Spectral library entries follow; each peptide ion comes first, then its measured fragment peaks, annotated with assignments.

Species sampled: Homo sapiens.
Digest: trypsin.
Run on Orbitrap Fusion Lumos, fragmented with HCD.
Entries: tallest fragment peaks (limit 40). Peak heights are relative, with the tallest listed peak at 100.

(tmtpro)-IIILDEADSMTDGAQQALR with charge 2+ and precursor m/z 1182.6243
110.071 6
175.119 9 y_1
178.402 9
178.409 100
230.170 5
305.214 9 cleaved tag
371.214 5
390.303 15 a_1
418.298 43 b_1
428.235 14
451.320 4
484.778 3
503.387 3 a_2
531.383 28 b_2
542.291 20
604.362 8
644.466 19 b_3
743.415 44 y_7
757.549 6 b_4
872.577 7 b_5
873.580 8
1001.619 6 b_6
1142.072 9
1174.118 8 precursor-NH3²⁺
1177.561 20 y_11
1178.564 20 y_11 M+1
1187.683 4 b_8
1188.685 5 b_8 M+1
1292.590 4 y_12
1363.628 4 y_13
1364.629 7
1492.669 9 y_14
1493.670 13 y_14 M+1
1607.695 4 y_15
1608.697 8 y_15 M+1
1622.831 4
1720.773 4 y_16
1721.779 8 y_16 M+1
1834.868 6
1947.950 6
Confidence in the match: confident

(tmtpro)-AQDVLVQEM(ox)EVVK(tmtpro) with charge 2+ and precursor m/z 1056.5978
149.487 9
149.497 10
149.506 12
149.511 17
149.516 20
149.522 32
149.527 23
149.531 50
149.537 82
149.543 55
149.548 24
149.553 33
149.558 22
149.563 18
149.568 14
149.578 11
149.587 9
178.407 58
230.170 13
305.214 11 cleaved tag
376.252 20 b_1
451.320 61 y_1
504.310 10 b_2
550.389 31 y_2
619.337 55 b_3
649.457 17 y_3
718.406 51 b_4
778.500 10 y_4
831.490 61 b_5
861.537 13 y_5-CH4SO
930.558 59 b_6
981.580 12
990.580 11 y_6-CH4SO
1024.598 100 precursor-CH4SO²⁺
1058.617 21 b_7
1118.638 19 y_7-CH4SO
1182.635 12 y_7
1187.659 19 b_8
1217.708 14 y_8-CH4SO
1330.791 12 y_9-CH4SO
Confidence in the match: confident